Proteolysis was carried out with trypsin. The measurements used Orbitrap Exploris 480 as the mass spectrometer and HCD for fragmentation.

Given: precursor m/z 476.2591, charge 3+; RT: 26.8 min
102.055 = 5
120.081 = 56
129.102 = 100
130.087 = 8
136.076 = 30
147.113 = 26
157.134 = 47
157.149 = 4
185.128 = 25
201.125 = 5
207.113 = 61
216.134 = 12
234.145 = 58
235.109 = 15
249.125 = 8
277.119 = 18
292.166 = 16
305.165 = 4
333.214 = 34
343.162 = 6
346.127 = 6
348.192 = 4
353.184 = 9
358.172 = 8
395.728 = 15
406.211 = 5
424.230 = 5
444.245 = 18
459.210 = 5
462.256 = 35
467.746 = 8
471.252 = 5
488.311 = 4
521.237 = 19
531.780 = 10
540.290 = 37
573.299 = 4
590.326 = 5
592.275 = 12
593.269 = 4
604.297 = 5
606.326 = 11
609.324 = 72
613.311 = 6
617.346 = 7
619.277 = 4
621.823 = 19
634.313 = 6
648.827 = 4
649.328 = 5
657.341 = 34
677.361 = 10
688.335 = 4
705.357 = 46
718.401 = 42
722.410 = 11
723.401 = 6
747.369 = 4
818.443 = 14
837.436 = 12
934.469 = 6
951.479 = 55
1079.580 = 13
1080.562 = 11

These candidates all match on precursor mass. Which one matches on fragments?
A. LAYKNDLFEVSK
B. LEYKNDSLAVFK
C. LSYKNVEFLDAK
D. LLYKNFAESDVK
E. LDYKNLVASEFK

A - LAYKNDLFEVSK. Matching b and y ions: 19 for A, 2 for B, 4 for C, 2 for D and 3 for E.

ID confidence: firm
Fragment assignments: y1-H2O at 129.102, y5 at 609.324, internal AY-CO at 207.113, y2 at 234.145, immonium F at 120.081, y8 at 951.479, a2 at 157.134, b6 at 705.357, y9^2 at 540.290, y4 at 462.256, y11^2 at 657.341, y3 at 333.214, immonium Y at 136.076, y1 at 147.113, b2 at 185.128, y10^2 at 621.823, internal YKND at 521.237, internal FE at 277.119, y4-H2O at 444.245, internal YK at 292.166, internal AY at 235.109, b7 at 818.443, y9 at 1079.580, y7 at 837.436, y2-H2O at 216.134, y6 at 722.410, y9-NH3^2 at 531.780, a6 at 677.361, b6^2 at 353.184, y1-NH3 at 130.087, internal FE-CO at 249.125, internal KND at 358.172, internal NDL at 343.162, y10-NH3^2 at 613.311, immonium E at 102.055, internal YKN at 406.211, y11-NH3^2 M+1 at 649.328, b5 at 590.326, y5^2 at 305.165, b3 at 348.192, b6-NH3 at 688.335, y11-NH3^2 at 648.827, b5-NH3 at 573.299